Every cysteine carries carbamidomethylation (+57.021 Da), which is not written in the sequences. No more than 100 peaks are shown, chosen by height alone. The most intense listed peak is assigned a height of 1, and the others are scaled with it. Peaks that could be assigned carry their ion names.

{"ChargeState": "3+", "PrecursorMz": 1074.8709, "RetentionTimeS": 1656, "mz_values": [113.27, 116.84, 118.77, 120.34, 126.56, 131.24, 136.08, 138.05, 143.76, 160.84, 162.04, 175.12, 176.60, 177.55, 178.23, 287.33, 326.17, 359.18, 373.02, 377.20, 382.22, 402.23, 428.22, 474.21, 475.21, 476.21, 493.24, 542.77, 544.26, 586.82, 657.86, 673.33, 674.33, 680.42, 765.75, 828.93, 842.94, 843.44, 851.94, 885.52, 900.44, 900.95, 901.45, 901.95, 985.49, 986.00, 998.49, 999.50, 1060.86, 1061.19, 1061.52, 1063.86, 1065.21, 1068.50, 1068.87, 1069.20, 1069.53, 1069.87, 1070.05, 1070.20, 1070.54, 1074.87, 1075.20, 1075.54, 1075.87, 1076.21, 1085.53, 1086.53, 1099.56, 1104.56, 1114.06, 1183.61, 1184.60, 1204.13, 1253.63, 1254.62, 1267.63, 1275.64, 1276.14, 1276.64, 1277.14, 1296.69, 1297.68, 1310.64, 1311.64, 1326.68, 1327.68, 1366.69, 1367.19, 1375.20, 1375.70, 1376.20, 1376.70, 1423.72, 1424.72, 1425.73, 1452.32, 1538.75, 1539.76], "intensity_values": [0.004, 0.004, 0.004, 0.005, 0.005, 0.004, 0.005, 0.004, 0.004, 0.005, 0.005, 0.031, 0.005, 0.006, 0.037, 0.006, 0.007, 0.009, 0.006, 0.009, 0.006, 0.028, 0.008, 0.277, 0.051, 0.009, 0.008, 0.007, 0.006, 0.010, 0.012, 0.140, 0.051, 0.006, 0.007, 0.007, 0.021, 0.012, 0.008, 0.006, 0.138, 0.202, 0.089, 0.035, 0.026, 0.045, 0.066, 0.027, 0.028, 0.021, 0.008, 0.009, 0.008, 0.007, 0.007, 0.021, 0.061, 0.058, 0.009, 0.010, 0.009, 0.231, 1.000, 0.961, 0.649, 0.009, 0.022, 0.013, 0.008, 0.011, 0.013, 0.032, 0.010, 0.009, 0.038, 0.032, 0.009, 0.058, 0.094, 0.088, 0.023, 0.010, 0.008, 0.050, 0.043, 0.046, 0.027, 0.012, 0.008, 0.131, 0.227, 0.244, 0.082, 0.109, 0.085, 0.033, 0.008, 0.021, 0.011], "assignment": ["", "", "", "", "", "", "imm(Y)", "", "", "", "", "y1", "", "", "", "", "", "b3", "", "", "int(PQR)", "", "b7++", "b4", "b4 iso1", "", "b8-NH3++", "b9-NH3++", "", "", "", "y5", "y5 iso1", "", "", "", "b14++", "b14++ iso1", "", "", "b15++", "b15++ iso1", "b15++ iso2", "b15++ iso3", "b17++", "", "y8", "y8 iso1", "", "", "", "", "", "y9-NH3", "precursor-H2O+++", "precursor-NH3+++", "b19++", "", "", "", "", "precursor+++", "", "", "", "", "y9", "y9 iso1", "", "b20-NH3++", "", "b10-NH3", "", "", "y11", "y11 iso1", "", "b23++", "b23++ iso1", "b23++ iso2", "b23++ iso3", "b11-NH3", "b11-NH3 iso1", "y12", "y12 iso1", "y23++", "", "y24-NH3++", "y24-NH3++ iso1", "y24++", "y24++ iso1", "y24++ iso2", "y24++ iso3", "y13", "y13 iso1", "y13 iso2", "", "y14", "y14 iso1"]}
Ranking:
1. MARDPQRFVVIQNEDLGPASPLDSTFYR 0.90
Monoisotopic mass: 3221.5928 Da
Share of listed intensity explained: 49%
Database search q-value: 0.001

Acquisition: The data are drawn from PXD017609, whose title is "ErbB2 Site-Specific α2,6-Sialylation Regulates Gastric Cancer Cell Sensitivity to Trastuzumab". Biological source: Homo sapiens. Enzyme used for proteolysis: trypsin. The mass spectrometer used was Orbitrap Fusion, with HCD as the fragmentation method.